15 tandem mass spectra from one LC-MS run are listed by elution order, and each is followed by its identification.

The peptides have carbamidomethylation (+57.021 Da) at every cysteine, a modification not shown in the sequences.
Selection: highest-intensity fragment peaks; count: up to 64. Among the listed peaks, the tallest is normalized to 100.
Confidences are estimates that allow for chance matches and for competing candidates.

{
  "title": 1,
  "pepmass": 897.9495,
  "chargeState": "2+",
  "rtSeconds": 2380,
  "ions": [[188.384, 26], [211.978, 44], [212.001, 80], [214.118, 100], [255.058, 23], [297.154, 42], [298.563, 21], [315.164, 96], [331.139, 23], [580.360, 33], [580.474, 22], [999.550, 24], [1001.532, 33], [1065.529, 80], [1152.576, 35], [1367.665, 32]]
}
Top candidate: VNTISQSPTM[Oxidation]TTAGSGVK
Conf.: 90%
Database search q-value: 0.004
Matched peaks: y_11 at 1065.529; y_12 +S at 1152.576; y_14 +SQ at 1367.665; b_2 +VN at 214.118; b_3 +T at 315.164; y_11-CH4SO at 1001.532; b_3-H2O at 297.154

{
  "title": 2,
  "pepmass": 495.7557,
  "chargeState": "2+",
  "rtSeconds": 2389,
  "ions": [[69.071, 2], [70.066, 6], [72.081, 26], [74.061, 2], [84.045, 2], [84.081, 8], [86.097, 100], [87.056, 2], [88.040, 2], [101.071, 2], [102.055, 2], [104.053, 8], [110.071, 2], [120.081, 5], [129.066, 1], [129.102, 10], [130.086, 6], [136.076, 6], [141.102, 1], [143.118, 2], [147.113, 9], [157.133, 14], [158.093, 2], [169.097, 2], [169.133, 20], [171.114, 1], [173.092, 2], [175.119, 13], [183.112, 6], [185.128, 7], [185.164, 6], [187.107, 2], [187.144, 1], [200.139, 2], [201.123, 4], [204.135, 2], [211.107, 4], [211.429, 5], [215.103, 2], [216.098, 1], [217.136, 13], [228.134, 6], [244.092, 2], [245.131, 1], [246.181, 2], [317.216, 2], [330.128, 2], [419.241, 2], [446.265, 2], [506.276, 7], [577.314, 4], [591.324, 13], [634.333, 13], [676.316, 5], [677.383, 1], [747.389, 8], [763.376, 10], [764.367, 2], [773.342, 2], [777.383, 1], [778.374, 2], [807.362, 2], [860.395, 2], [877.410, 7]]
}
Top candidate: INEGASMIR
Conf.: 99%
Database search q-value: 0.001
Matched peaks: y_1 +R at 175.119; y_3 +MI at 419.241; y_4 +S at 506.276; y_5 +A at 577.314; y_6 +G at 634.333; y_7 +E at 763.376; y_8 +N at 877.410; b_2 +IN at 228.134; y_1-NH3 at 158.093; y_4-NH3++ at 245.131; y_8-NH3 at 860.395; b_2-NH3 at 211.107; a_2 at 200.139; int(GA-CO) at 101.071; int(GA) at 129.066; int(GAS) at 216.098; int(NE) at 244.092; imm(E-H2O) at 84.045; imm(L/I) at 86.097; imm(N) at 87.056; imm(E) at 102.055; imm(M) at 104.053

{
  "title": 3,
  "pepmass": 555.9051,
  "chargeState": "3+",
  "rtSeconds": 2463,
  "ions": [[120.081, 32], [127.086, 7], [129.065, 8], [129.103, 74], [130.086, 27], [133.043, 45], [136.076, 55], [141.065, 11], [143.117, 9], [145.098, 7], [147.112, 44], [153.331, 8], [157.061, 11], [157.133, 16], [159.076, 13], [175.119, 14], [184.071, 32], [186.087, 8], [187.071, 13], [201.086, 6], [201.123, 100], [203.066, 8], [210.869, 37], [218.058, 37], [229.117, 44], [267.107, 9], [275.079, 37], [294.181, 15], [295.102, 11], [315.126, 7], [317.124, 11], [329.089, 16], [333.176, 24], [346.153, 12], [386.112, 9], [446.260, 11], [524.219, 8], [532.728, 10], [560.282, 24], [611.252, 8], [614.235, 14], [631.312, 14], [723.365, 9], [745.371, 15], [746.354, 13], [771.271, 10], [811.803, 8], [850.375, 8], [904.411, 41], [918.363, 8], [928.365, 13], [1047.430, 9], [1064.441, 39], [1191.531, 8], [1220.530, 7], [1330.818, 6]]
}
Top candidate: VEGCGVCGTDAHEFK
Conf.: 99%
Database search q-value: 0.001
Matched peaks: y_1 +K at 147.112; y_2 +F at 294.181; y_4 +HE at 560.282; y_5 +A at 631.312; y_6 +D at 746.354; y_8 +GT at 904.411; y_9 +C at 1064.441; y_9++ at 532.728; y_11 +GV at 1220.530; b_2 +VE at 229.117; y_1-H2O at 129.103; y_1-NH3 at 130.086; y_9-NH3 at 1047.430; y_9-NH3++ at 524.219; a_2 at 201.123; int(GCG) at 275.079; imm(F) at 120.081; imm(C(cam)) at 133.043

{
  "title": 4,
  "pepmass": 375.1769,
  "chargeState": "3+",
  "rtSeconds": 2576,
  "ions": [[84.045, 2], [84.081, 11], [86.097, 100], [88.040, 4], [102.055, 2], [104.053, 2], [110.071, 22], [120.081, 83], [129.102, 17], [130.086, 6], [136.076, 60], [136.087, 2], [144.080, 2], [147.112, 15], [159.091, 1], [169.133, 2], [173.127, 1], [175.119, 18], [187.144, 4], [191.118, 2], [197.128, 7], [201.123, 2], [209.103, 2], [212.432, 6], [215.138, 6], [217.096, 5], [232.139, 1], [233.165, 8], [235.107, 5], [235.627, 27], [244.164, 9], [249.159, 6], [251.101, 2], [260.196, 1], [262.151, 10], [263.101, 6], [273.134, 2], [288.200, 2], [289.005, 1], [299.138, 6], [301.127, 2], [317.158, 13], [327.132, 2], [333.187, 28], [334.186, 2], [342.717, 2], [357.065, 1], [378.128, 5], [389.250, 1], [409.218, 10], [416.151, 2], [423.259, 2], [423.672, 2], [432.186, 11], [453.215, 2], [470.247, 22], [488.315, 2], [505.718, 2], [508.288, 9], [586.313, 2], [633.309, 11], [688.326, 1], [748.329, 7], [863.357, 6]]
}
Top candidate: LFDDYHASR
Conf.: 99%
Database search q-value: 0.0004
Matched peaks: y_1 +R at 175.119; y_2 +S at 262.151; y_3 +A at 333.187; y_4 +H at 470.247; y_4++ at 235.627; y_5 +Y at 633.309; y_5++ at 317.158; y_6 +D at 748.329; y_7 +D at 863.357; y_7++ at 432.186; y_8++ +F at 505.718; y_4-NH3 at 453.215; y_7-NH3++ at 423.672; a_2 at 233.165; int(HA) at 209.103; int(FD-CO) at 235.107; int(FD) at 263.101; int(YH-CO) at 273.134; int(YH) at 301.127; int(FDD) at 378.128; imm(L/I) at 86.097; imm(D) at 88.040; imm(H) at 110.071; imm(F) at 120.081; imm(Y) at 136.076

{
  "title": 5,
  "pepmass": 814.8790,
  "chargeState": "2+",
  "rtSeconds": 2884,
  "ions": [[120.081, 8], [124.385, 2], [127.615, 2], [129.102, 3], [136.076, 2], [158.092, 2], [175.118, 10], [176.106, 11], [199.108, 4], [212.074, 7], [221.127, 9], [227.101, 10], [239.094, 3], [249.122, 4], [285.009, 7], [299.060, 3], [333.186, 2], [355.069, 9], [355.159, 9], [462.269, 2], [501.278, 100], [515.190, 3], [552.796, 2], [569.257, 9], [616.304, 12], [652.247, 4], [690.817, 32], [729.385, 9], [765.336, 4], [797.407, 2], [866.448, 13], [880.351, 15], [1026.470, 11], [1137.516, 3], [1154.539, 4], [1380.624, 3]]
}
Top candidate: FTPEQCHIDPATGR
Conf.: 99%
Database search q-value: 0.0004
Matched peaks: y_1 +R at 175.118; y_3 +TG at 333.186; y_5 +PA at 501.278; y_6 +D at 616.304; y_7 +I at 729.385; y_8 +H at 866.448; y_9 +C at 1026.470; y_10 +Q at 1154.539; y_12 +PE at 1380.624; y_12++ at 690.817; b_2 +FT at 249.122; y_1-NH3 at 158.092; y_10-NH3 at 1137.516; y_10-NH3++ at 569.257; a_2 at 221.127; int(TP) at 199.108; int(PE) at 227.101; int(PEQ) at 355.159; int(PEQC) at 515.190; int(PEQCH) at 652.247; int(PEQCHI) at 765.336; imm(F) at 120.081

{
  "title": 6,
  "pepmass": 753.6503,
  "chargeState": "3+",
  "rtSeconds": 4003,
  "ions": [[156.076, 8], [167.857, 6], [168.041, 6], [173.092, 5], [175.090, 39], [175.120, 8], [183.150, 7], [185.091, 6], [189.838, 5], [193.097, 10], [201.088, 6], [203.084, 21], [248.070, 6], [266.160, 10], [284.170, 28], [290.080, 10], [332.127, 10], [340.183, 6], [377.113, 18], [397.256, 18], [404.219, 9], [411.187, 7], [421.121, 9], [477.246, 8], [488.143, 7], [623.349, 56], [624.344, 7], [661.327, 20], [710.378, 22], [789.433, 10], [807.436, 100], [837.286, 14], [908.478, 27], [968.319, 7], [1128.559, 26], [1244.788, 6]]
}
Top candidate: MAEESCEMYGYTPSPELHK
Conf.: 99%
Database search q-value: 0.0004
Matched peaks: y_2 +HK at 284.170; y_3 +L at 397.256; y_5 +PE at 623.349; y_6 +S at 710.378; y_7 +P at 807.436; y_7++ at 404.219; y_8 +T at 908.478; y_10 +GY at 1128.559; b_2 +MA at 203.084; b_3 +E at 332.127; b_7 at 837.286; b_8 +M at 968.319; y_2-H2O at 266.160; y_7-H2O at 789.433; a_2 at 175.090; int(AE-CO) at 173.092; int(PS) at 185.091; int(AE) at 201.088; int(SC) at 248.070; int(CE) at 290.080; int(PEL) at 340.183; int(ESC) at 377.113; int(PSPE) at 411.187; int(CEM) at 421.121; int(PELH) at 477.246; int(PSPELH) at 661.327

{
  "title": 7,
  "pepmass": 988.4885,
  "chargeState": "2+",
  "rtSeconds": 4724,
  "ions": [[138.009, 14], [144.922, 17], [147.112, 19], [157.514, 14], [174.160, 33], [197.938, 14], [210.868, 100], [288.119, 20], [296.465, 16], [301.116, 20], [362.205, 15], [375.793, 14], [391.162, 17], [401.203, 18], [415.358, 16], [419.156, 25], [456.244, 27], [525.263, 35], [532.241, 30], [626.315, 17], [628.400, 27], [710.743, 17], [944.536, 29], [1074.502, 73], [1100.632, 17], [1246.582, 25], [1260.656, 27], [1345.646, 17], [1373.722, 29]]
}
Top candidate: LTDAMVVVSPSSYTYTGGK
Conf.: 90%
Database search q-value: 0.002
Matched peaks: y_1 +K at 147.112; y_4 +TGG at 362.205; y_5 +Y at 525.263; y_6 +T at 626.315; y_12 at 1246.582; y_13 +V at 1345.646; b_4 at 401.203; b_5 +M at 532.241; int(TDA) at 288.119; int(TDAM) at 419.156

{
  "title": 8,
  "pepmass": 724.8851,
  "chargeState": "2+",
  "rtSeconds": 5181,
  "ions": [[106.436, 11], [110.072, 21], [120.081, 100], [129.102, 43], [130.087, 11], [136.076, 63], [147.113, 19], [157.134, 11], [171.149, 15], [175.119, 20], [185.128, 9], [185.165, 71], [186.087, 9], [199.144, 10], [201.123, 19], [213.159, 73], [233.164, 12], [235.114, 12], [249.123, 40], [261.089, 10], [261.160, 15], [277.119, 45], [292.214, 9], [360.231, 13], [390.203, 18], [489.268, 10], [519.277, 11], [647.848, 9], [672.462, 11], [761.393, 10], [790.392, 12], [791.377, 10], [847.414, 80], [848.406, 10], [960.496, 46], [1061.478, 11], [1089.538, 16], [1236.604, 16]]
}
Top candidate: VLFEIGGVDEATAK
Conf.: 99%
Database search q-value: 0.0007
Matched peaks: y_1 +K at 147.113; y_5 at 519.277; y_8 +GVD at 790.392; y_9 +G at 847.414; y_10 +I at 960.496; y_11 +E at 1089.538; y_12 +F at 1236.604; b_2 +VL at 213.159; b_3 +F at 360.231; b_4 +E at 489.268; y_1-H2O at 129.102; y_1-NH3 at 130.087; y_2-NH3 at 201.123; a_2 at 185.165; int(LF-CO) at 233.164; int(FE-CO) at 249.123; int(LF) at 261.160; int(FE) at 277.119; int(LFE) at 390.203; imm(F) at 120.081

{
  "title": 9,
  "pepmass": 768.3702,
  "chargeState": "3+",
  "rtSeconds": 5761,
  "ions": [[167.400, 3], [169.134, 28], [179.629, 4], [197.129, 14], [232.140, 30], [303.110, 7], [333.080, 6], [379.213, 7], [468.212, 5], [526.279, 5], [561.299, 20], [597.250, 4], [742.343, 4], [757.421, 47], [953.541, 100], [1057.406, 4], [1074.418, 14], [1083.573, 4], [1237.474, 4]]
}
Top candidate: QAGLDEQGCDYIPVPVTIDGR
Conf.: 90%
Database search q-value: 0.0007
Matched peaks: y_2 +GR at 232.140; y_5 +TID at 561.299; y_7 +PV at 757.421; y_7++ at 379.213; y_9 +PV at 953.541; b_7 at 742.343; b_10 +GCD at 1074.418; b_11 +Y at 1237.474; b_5-NH3 at 468.212; b_6-NH3 at 597.250; int(PV-CO) at 169.134; int(PV) at 197.129

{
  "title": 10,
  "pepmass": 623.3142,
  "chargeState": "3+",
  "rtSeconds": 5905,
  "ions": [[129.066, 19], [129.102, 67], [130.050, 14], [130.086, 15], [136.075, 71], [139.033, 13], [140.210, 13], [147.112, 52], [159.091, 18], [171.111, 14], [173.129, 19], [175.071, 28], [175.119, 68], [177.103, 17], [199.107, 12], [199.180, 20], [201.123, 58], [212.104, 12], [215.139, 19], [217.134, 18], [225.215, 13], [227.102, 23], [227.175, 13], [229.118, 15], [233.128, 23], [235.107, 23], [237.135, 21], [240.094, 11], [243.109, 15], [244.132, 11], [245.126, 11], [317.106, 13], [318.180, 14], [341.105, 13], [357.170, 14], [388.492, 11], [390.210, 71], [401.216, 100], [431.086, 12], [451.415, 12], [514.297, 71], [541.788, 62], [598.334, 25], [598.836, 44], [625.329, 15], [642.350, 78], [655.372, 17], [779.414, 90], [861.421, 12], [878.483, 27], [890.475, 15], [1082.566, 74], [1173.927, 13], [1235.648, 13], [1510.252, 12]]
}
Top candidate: DSNQDLLGFVHQIPER
Conf.: 99%
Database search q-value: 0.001
Matched peaks: y_1 +R at 175.119; y_3 +PE at 401.216; y_4 +I at 514.297; y_5 +Q at 642.350; y_6 +H at 779.414; y_6++ at 390.210; y_7 +V at 878.483; y_9 +GF at 1082.566; y_9++ at 541.788; y_10++ +L at 598.334; b_3 +DSN at 317.106; y_5-NH3 at 625.329; a_2 at 175.071; int(LG) at 171.111; int(PE-CO) at 199.107; int(LL-CO) at 199.180; int(DL-CO) at 201.123; int(PE) at 227.102; int(LL) at 227.175; int(DL) at 229.118; int(VH) at 237.135; int(NQ) at 243.109; int(LGF) at 318.180

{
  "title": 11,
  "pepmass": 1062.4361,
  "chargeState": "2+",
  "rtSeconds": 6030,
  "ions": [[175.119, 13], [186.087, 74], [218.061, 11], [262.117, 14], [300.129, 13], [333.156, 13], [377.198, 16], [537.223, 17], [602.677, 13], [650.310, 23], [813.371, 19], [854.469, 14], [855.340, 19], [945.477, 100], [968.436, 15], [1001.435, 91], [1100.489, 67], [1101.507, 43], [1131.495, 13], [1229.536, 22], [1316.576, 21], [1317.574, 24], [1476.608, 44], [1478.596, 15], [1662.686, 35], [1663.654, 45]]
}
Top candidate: ANFEGECSEVGMYLCMAR
Conf.: 99%
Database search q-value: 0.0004
Matched peaks: y_1 +R at 175.119; y_3 +MA at 377.198; y_4 +C at 537.223; y_5 +L at 650.310; y_6 +Y at 813.371; y_8 +GM at 1001.435; y_9 +V at 1100.489; y_10 +E at 1229.536; y_11 +S at 1316.576; y_12 +C at 1476.608; y_14 +GE at 1662.686; b_2 +AN at 186.087; b_3 +F at 333.156; int(NF) at 262.117; y_11 isotope at 1317.574

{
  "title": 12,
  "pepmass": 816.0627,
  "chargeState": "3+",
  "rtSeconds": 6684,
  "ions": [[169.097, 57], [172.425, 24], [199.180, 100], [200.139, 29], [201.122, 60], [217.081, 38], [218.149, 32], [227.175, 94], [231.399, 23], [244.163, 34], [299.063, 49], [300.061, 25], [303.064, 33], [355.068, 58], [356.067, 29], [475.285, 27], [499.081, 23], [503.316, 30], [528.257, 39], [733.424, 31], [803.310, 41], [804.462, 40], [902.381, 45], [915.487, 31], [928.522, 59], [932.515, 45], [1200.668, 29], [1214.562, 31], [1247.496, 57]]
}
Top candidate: AHGYVCDVTDEPAVQAMVATIAK
Conf.: 90%
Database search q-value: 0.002
Matched peaks: y_2 +AK at 218.149; y_5 +ATI at 503.316; y_7 +MV at 733.424; y_8 +A at 804.462; y_9 +Q at 932.515; b_5 at 528.257; b_7 +CD at 803.310; b_8 +V at 902.381; b_11 +TDE at 1247.496; y_2-H2O at 200.139; y_2-NH3 at 201.122; y_9-NH3 at 915.487

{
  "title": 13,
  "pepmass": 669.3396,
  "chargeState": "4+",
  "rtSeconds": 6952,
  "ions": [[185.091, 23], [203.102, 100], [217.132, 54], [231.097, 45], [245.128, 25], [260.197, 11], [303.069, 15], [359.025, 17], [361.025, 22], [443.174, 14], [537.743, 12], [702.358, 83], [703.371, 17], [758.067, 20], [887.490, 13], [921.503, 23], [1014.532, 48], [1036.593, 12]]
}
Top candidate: TEGDPFWDTIRDQILGKPSEEIK
Conf.: 90%
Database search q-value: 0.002
Matched peaks: y_2 +IK at 260.197; y_6 at 702.358; y_8 +GK at 887.490; y_16++ at 921.503; y_17++ +W at 1014.532; y_19+++ +PF at 758.067; b_2 +TE at 231.097; a_2 at 203.102; int(PS) at 185.091; int(PF-CO) at 217.132; int(PF) at 245.128; int(PSEE) at 443.174

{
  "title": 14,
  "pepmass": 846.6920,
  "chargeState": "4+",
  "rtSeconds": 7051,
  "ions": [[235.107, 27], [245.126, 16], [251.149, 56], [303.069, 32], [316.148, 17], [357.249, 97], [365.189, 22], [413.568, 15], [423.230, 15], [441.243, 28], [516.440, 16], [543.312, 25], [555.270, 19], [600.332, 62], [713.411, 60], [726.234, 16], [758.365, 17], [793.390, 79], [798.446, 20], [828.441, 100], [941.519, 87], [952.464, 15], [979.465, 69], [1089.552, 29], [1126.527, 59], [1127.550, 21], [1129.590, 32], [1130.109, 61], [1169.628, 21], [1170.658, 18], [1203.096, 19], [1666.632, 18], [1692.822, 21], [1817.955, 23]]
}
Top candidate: LHNLNSNWFPAGSKPFIYQEVIDLGGEPIK
Conf.: 90%
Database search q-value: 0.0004
Matched peaks: y_3 +PIK at 357.249; y_5 +GE at 543.312; y_6 +G at 600.332; y_7 +L at 713.411; y_8 +D at 828.441; y_9 +I at 941.519; y_11 +EV at 1169.628; y_16 at 1817.955; y_21++ at 1129.590; b_2 +LH at 251.149; b_3 +N at 365.189; b_7 at 793.390; b_8 +W at 979.465; b_9 +F at 1126.527; b_15+++ at 555.270; int(FP) at 245.126; int(PAGSK) at 441.243

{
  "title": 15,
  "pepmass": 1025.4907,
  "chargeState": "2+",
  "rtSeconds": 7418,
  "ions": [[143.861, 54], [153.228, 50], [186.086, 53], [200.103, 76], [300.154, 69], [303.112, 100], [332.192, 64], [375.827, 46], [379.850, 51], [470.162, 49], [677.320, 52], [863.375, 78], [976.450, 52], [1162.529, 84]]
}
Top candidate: QAALDFLEWLADSEEGQK
Conf.: 90%
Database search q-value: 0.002
Matched peaks: y_3 +GQK at 332.192; y_6 +SEE at 677.320; y_8 +AD at 863.375; y_9 +L at 976.450; y_10 +W at 1162.529; b_2 +QA at 200.103; int(GQ) at 186.086; int(ALD) at 300.154

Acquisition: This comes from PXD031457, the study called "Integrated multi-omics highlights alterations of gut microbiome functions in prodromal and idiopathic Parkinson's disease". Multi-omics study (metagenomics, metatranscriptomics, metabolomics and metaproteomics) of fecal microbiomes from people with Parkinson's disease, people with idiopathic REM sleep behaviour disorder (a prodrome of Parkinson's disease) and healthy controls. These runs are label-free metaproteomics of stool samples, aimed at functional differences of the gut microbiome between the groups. Sample details: organism: human gut metagenome; material: feces. The proteins were cleaved with trypsin. The spectra were recorded on Q Exactive HF.